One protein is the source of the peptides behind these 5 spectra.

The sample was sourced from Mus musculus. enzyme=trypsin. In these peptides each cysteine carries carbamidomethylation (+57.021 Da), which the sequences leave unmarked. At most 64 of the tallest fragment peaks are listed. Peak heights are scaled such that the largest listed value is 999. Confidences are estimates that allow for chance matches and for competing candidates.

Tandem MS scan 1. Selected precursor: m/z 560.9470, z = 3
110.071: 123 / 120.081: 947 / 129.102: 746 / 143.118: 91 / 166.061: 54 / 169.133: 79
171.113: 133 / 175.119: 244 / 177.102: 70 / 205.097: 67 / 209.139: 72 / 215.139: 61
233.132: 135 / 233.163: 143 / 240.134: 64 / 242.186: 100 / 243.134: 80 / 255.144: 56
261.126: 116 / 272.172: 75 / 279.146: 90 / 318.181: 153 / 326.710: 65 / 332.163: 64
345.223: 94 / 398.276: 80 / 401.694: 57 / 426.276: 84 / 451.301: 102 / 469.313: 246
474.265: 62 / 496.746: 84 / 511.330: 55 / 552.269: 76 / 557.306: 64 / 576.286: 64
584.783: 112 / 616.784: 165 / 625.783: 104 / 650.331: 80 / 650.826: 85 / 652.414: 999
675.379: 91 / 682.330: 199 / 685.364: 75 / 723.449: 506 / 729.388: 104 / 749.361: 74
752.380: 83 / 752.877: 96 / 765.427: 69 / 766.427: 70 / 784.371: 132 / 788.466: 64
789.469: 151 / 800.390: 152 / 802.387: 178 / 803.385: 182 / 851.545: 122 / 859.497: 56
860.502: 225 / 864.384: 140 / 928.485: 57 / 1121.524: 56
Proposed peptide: LGFLEEKDQM(+15.99)EAVR
Reliability: 0.99
Ion assignments: Imm-F at 120.081 | y_1 at 175.119 | y_11 2+ at 682.330 | y_10-H2O 2+ at 616.784 | b_3 at 318.181 | y_7-CH4SO at 800.390 | y_7 at 864.384 | b_2 at 171.113 | y_13 2+ at 784.371 | y_10 2+ at 625.783 | y_3 at 345.223 | a_2 at 143.118 | y_11-CH4SO 2+ M+1 at 650.826 | y_8 2+ at 496.746 | y_11-CH4SO 2+ at 650.331 | y_9-H2O 2+ at 552.269 | y_6-CH4SO at 685.364 | y_6 at 749.361 | y_5-CH4SO at 557.306 | y_4 at 474.265 | y_8-CH4SO at 928.485 | y_9 at 1121.524
Probable co-eluting peptide: VGLKAPGIIPR (2+), giving y_2 at 272.172 | b_4 at 398.276 | b_5 at 469.313 | y_6 at 652.414 | y_7 at 723.449 | y_8 at 851.545

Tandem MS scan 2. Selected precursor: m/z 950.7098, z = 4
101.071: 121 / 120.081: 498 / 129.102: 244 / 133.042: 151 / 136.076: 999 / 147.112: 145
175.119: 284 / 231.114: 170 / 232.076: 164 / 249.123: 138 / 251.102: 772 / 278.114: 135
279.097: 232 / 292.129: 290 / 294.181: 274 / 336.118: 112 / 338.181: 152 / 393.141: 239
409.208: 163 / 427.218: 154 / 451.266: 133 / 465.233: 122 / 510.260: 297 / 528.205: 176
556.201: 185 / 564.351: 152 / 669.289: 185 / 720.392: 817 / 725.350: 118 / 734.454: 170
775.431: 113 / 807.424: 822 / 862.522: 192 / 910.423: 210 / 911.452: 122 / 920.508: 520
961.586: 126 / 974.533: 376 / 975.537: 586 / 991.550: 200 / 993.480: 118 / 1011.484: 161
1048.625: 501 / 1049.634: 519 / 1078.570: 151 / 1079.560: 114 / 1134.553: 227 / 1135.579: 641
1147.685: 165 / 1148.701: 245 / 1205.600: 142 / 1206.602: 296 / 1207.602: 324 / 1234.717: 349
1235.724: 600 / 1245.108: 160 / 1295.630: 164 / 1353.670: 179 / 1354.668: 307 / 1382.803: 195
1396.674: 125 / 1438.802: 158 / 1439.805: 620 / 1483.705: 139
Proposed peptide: DYGGYLSTYILPAKGENQGQTFTCGSALSPITDFK
Reliability: 0.99
Ion assignments: Imm-Y at 136.076 | y_7 at 807.424 | y_6 at 720.392 | a_2 at 251.102 | y_8 at 920.508 | Imm-F at 120.081 | y_4 at 510.260 | y_2 at 294.181 | y_1-H2O at 129.102 | b_4 at 393.141 | b_2 at 279.097 | y_9 at 991.550 | b_6 at 669.289 | b_5 at 556.201 | a_5 at 528.205 | internal TF-H2O at 231.114 | y_12 at 1295.630 | y_3 at 409.208 | internal PITD at 427.218 | y_10 at 1078.570 | Imm-C(cam) at 133.042 | y_1 at 147.112 | internal TF at 249.123 | internal YGG at 278.114 | y_13 at 1396.674 | internal YLST at 465.233 | Imm-Q at 101.071 | b_3 at 336.118
Probable co-eluting peptide: GLYQGFSVSVQGIIIYR (2+), giving y_1 at 175.119 | y_2 at 338.181 | y_3 at 451.266 | y_4 at 564.351 | y_6 at 734.454 | y_8 at 961.586 | y_10 at 1147.685 | y_11 at 1234.717 | y_13 at 1438.802

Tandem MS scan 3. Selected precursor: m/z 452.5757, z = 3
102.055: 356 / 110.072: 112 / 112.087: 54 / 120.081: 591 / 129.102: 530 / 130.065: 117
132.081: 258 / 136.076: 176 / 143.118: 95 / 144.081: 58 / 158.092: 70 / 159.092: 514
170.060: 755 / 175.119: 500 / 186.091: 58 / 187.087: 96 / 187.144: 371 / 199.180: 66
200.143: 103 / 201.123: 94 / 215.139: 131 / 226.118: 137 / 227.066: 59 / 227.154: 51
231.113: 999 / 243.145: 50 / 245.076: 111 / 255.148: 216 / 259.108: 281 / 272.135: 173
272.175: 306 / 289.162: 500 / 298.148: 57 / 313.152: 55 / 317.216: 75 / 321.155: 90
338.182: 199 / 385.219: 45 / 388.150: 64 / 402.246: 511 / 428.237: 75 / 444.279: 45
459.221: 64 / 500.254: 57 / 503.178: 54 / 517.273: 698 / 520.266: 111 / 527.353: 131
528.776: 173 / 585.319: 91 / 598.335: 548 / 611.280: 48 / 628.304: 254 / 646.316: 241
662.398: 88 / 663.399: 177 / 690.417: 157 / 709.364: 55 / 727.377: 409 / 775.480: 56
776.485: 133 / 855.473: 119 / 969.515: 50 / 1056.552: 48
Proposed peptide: WISNKEFIYR
Reliability: 0.99
Ion assignments: Imm-F at 120.081 | y_4 at 598.335 | Imm-W at 159.092 | y_1 at 175.119 | y_5 at 727.377 | Imm-E at 102.055 | a_2 at 272.175 | y_2 at 338.182 | Imm-Y at 136.076 | y_8 2+ at 528.776 | y_6 at 855.473 | y_8-NH3 2+ at 520.266 | y_9 2+ at 585.319 | y_2-NH3 at 321.155 | y_6 2+ at 428.237 | y_1-NH3 at 158.092 | internal SNKE at 459.221 | y_5-H2O at 709.364 | Imm-R-NH3 at 112.087 | y_7 at 969.515 | y_8 at 1056.552

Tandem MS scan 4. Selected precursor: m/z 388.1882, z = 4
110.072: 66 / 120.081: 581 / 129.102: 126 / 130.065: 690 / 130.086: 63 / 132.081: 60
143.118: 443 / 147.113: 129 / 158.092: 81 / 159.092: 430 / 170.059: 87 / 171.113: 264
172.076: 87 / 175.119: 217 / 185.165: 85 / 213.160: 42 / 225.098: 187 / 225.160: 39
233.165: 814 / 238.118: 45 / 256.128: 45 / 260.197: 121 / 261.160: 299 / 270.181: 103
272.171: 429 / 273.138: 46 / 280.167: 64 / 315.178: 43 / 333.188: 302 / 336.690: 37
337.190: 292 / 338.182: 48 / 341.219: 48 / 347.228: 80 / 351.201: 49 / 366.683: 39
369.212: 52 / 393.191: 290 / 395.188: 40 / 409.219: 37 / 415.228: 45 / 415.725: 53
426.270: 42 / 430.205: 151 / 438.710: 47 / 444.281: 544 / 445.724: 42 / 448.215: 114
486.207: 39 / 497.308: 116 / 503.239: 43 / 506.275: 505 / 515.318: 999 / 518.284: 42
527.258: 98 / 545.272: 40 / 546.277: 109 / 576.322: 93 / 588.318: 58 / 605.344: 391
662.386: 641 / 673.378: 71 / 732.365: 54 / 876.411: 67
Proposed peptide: SHIAHWWSPDGTR
Reliability: 0.99
Ion assignments: Imm-W at 159.092 | y_3 at 333.188 | y_1 at 175.119 | b_2 at 225.098 | y_4-H2O at 430.205 | y_4 at 448.215 | b_5 at 546.277 | y_5-H2O at 527.258 | y_1-NH3 at 158.092 | Imm-H at 110.072 | b_3 at 338.182 | y_5 2+ at 273.138 | b_8 2+ at 503.239 | y_3-H2O at 315.178 | a_5 at 518.284 | y_5 at 545.272 | b_6 2+ at 366.683 | b_4 at 409.219
Probable co-eluting peptide: LFAPSIK (2+), giving y_1 at 147.113 | y_2 at 260.197 | b_2 at 261.160 | y_3 at 347.228 | y_4 at 444.281 | y_5 at 515.318 | y_6 at 662.386

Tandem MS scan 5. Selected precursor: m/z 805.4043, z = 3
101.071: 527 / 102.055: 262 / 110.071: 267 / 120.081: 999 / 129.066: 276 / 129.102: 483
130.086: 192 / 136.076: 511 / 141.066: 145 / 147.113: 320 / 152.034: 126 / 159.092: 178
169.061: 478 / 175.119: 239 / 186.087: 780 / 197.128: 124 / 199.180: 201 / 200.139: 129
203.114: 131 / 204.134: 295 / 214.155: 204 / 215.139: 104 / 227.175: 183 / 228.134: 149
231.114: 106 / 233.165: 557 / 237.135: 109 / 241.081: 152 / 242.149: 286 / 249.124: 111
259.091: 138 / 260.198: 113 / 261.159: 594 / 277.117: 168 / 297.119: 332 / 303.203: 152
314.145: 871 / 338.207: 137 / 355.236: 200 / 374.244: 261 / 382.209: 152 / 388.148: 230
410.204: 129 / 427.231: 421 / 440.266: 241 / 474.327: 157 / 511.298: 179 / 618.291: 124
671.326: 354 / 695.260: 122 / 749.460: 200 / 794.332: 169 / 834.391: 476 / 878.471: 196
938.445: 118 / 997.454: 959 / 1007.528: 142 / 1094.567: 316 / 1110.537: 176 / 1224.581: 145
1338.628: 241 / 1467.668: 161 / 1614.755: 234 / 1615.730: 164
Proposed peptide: GQQLIFIFENNIYYCAHVGK
Reliability: 0.99
Ion assignments: Imm-F at 120.081 | y_8 at 997.454 | b_3 at 314.145 | b_2 at 186.087 | internal IF at 261.159 | internal IF-CO at 233.165 | Imm-Q at 101.071 | Imm-Y at 136.076 | y_1-H2O at 129.102 | b_2-NH3 at 169.061 | y_7 at 834.391 | b_4 at 427.231 | y_6 at 671.326 | b_3-NH3 at 297.119 | y_1 at 147.113 | y_2 at 204.134 | internal QL at 242.149 | Imm-H at 110.071 | Imm-E at 102.055 | internal LIF at 374.244 | y_4 at 440.266 | y_11 at 1338.628 | internal QL-CO at 214.155 | internal LI-CO at 199.180 | internal QLI at 355.236 | y_1-NH3 at 130.086 | internal LI at 227.175 | y_5 at 511.298 | y_9 at 1110.537 | internal FE at 277.117 | y_12 at 1467.668 | y_3 at 303.203 | internal NI at 228.134 | y_10 at 1224.581 | internal NI-CO at 200.139 | b_4-NH3 at 410.204 | internal FE-CO at 249.124 | internal HV at 237.135

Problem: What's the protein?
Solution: A-type potassium channel modulatory protein DPP6 (Dpp6, Q9Z218).

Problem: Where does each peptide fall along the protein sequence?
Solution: WISNKEFIYR (89-98), GQQLIFIFENNIYYCAHVGK (190-209), SHIAHWWSPDGTR (239-251), LGFLEEKDQMEAVR (619-632), DYGGYLSTYILPAKGENQGQTFTCGSALSPITDFK (651-685).

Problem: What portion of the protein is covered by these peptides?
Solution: 92 of the 804 residues, or 11%.